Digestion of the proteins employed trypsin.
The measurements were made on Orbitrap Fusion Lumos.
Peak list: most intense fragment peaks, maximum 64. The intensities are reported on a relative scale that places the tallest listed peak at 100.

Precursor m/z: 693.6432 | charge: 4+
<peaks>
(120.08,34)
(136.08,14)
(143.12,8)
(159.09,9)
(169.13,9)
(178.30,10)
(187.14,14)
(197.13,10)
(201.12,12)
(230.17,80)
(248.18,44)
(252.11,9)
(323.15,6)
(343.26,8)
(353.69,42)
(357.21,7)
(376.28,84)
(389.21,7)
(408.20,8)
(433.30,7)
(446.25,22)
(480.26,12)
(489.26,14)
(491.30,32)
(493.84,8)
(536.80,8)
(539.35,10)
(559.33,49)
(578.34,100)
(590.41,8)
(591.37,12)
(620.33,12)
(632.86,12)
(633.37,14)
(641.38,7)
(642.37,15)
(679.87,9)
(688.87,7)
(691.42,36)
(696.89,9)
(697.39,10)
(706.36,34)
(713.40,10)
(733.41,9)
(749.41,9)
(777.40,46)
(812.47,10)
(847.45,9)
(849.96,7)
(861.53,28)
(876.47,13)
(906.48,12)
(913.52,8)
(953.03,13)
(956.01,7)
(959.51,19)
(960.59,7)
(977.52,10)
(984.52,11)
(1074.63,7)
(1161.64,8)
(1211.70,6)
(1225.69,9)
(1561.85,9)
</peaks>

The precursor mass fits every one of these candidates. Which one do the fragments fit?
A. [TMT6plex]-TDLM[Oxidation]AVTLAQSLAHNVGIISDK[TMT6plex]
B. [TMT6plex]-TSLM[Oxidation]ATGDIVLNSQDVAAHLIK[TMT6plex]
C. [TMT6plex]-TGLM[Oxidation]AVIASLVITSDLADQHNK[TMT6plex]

Option A. How many b and y ions does each candidate match? 18 for A, 3 for B and 1 for C.

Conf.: 0.99
Ion assignments: y3 at 578.34, y1 at 376.28, whole tag at 230.17, b3 at 559.33, b5 at 777.40, y4 at 691.42, b4 at 706.36, y2 at 491.30, y6 at 861.53, b2 at 446.25, b7-H2O at 959.51, b4-CH4SO at 642.37, y10-H2O++ isotope at 633.37, b6 at 876.47, b15++ at 906.48, y10-H2O++ at 632.86, VT internal at 201.12, b17++ at 984.52, b5-CH4SO at 713.40, b6-CH4SO at 812.47, b7 at 977.52, a5 at 749.41, b10-CH4SO at 1225.69, HN internal at 252.11, y12-NH3++ at 733.41, b9 at 1161.64, b7-CH4SO at 913.52, HNVG internal at 408.20, b16++ at 956.01, y8 at 1074.63, y7 at 960.59, AHN internal at 323.15, y9 at 1211.70